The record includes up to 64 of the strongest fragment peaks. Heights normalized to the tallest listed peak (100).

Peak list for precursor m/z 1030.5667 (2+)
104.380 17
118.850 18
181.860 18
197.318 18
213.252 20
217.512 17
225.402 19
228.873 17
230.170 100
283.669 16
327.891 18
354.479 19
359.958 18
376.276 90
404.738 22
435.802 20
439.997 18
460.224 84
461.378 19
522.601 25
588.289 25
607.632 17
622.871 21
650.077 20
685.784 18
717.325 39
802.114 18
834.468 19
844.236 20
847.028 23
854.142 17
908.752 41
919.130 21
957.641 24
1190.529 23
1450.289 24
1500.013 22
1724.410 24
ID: [+229.1629]-DDQEISASDK[+229.1629]HK[+229.1629] (prob. 0.90)
Modifications: a TMT 6/10/11-plex tag on the N-terminus, a TMT 6/10/11-plex tag on K10 and a TMT 6/10/11-plex tag on K12
Calculated mass: 2059.1154 Da
Precursor error: +1.7 ppm
Source protein: Titin (Ttn, A2ASS6)
Residues: 5599-5610
Precursor neutral mass: 2059.119 Da
Residues the ladder does not order: D1-D2, I5-D9, K10-H11
Fragment annotation:
104.380 17 none
118.850 18 none
181.860 18 none
197.318 18 none
213.252 20 none
217.512 17 none
225.402 19 none
228.873 17 none
230.170 100 cleaved tag
283.669 16 none
327.891 18 none
354.479 19 none
359.958 18 none
376.276 90 y1+
404.738 22 none
435.802 20 none
439.997 18 none
460.224 84 b2+
461.378 19 none
522.601 25 none
588.289 25 b3+
607.632 17 none
622.871 21 none
650.077 20 none
685.784 18 none
717.325 39 b4+
802.114 18 none
834.468 19 none
844.236 20 none
847.028 23 none
854.142 17 none
908.752 41 none
919.130 21 none
957.641 24 none
1190.529 23 b9+
1450.289 24 none
1500.013 22 none
1724.410 24 none

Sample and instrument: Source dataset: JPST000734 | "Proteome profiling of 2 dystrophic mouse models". The sample analysed here came from Mus musculus. The peptides come from proteins digested with trypsin. Mass spectrometer Q Exactive, fragmentation HCD.